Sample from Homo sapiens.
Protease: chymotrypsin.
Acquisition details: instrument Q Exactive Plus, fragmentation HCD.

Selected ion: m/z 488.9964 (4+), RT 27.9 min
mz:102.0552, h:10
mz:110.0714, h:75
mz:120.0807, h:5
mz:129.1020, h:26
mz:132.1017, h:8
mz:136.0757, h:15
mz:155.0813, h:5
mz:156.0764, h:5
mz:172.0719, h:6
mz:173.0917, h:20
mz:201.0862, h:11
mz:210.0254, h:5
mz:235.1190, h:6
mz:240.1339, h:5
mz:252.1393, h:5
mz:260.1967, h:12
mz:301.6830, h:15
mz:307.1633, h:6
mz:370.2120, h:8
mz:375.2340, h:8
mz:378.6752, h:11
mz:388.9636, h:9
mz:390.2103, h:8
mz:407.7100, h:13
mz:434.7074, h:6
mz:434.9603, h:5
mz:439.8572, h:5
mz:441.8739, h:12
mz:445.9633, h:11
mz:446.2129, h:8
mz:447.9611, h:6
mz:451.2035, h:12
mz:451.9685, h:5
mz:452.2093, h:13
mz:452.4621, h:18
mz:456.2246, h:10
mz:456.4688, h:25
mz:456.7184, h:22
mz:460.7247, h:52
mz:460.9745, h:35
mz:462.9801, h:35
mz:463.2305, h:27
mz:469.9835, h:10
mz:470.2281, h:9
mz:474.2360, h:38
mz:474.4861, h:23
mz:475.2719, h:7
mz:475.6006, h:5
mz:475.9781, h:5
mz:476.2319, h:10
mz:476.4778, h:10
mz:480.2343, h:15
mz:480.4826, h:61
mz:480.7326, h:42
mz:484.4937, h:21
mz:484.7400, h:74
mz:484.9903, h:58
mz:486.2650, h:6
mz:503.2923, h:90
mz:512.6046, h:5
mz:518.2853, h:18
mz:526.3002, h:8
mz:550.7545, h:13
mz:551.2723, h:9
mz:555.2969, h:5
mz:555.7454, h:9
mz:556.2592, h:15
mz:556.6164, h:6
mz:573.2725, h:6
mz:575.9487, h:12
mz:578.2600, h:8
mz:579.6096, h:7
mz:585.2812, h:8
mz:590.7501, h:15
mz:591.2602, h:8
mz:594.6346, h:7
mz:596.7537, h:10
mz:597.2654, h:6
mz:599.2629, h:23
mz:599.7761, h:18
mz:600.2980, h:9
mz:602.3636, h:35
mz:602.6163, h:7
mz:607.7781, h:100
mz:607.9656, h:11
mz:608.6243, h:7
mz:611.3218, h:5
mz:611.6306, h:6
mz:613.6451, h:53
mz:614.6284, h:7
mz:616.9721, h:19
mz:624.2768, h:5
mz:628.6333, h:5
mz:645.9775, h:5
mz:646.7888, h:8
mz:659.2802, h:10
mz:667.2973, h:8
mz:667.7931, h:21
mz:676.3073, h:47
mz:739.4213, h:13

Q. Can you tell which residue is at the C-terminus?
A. Leucine or isoleucine, i.e. L/I.

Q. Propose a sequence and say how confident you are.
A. NGNDERSRAVDHVQRSL [99%]

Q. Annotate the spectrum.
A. {"y1+": 132.10, "y3+": 375.23, "y4+": 503.29, "y5+": 602.36, "y5++": 301.68, "y6+": 739.42, "y6++": 370.21, "y12+++": 475.27, "y13+++": 518.29, "y14+++": 556.62, "y15+++": 594.63, "y16+++": 613.65, "b2+": 172.07, "b11++": 607.78, "b12++": 676.31, "b12+++": 451.20, "b16+++": 607.97, "y4-NH3+": 486.27, "b11-NH3++": 599.26, "b12-H2O++": 667.30, "b12-NH3++": 667.79, "prec-H2O++++": 484.49, "prec-NH3++++": 484.74, "Imm-E": 102.06, "Imm-H": 110.07, "prec-NH3++++ isotope": 484.99}